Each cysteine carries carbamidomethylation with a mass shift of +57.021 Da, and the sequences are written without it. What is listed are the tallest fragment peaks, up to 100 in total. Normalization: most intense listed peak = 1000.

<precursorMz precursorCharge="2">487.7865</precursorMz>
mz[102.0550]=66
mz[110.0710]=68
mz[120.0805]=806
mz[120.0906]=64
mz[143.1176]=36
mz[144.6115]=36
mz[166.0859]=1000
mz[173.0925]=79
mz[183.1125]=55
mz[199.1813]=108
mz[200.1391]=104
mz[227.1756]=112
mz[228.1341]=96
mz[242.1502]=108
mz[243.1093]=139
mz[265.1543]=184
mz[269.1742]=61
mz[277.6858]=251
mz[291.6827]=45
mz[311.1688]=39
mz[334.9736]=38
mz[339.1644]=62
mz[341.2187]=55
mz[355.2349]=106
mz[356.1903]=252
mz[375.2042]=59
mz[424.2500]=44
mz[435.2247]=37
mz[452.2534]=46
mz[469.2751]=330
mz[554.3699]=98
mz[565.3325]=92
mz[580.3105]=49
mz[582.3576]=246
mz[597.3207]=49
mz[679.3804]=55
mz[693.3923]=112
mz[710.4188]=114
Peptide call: ILQNIQVF [secure, 99%]
Modified residues: none | Theoretical neutral mass: 973.5597 Da | Error: -1.3 ppm | Share of listed intensity explained: 77% | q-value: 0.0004 | Precursor neutral mass: 973.558 Da | Residues whose order the peaks leave open: none
Peak identities: {"166.0859": "y1 +F", "265.1543": "y2 +V", "227.1756": "b2 +IL", "355.2349": "b3 +Q", "469.2751": "b4 +N", "582.3576": "b5 +I", "710.4188": "b6 +Q", "375.2042": "y3-H2O", "452.2534": "b4-NH3", "565.3325": "b5-NH3", "693.3923": "b6-NH3", "199.1813": "a2", "200.1391": "internal NI-CO", "228.1341": "internal NI", "242.1502": "internal LQ", "243.1093": "internal QN", "341.2187": "internal IQV", "356.1903": "internal LQN", "120.0805": "imm(F)"}

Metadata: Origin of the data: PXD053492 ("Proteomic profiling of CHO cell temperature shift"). Origin (species): Cricetulus griseus. Protease for the digest: trypsin. Instrument: Orbitrap Eclipse, HCD.